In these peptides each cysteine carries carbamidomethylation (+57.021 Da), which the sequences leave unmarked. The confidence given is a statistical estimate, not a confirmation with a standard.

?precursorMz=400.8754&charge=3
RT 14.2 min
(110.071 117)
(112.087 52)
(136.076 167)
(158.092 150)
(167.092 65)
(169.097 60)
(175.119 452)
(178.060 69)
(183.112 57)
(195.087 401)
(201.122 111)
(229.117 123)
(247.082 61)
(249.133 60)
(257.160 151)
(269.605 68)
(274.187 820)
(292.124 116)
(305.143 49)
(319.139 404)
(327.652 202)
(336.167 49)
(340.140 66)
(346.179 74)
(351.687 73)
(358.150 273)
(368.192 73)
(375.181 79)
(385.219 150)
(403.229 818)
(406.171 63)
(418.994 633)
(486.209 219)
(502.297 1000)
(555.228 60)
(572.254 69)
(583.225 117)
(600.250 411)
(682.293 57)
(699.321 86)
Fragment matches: 175.119 (y1 +R), 274.187 (y2 +V), 403.229 (y3 +E), 502.297 (y4 +V), 195.087 (b2 +GH), 358.150 (b3 +Y), 486.209 (b4 +Q), 600.250 (b5 +N), 699.321 (b6 +V), 158.092 (y1-17), 257.160 (y2-17), 385.219 (y3-18), 340.140 (b3-18), 583.225 (b5-17), 682.293 (b6-17), 167.092 (a2), 572.254 (a5), 201.122 (internal-VE-28), 229.117 (internal-VE), 406.171 (internal-YQN), 110.071 (immonium H), 112.087 (immonium R-17), 136.076 (immonium Y)
Suggested sequence: GHYQNVVEVR
Est. probability: 99%
Modified residues: none
Monoisotopic mass: 1199.6047 Da
Precursor mass error: -0.3 ppm
Share of listed intensity explained: 73%
Cleavages seen: 8 of 9
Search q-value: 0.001
Protein: Semenogelin-1 (SEMG1, P04279)
Residues: 218-227
Protein's organism: Homo sapiens
Stretches of unproven order: G1-H2

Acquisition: This sample is of Homo sapiens origin. Hypotonic sperm lysis, reduction/alkylation, HCl acid extraction and TCA precipitation of protamines; SDS-PAGE protamine 1/2 bands digested with trypsin, chymotrypsin or elastase; nanoLC C18 30 min gradient, Orbitrap Fusion Lumos data-dependent MS/MS. Sample details: material: sperm; extract: acid-extracted protamines, gel bands of protamine 1 and 2. Peptides were generated by digestion with trypsin. The instrument used was Orbitrap Fusion Lumos.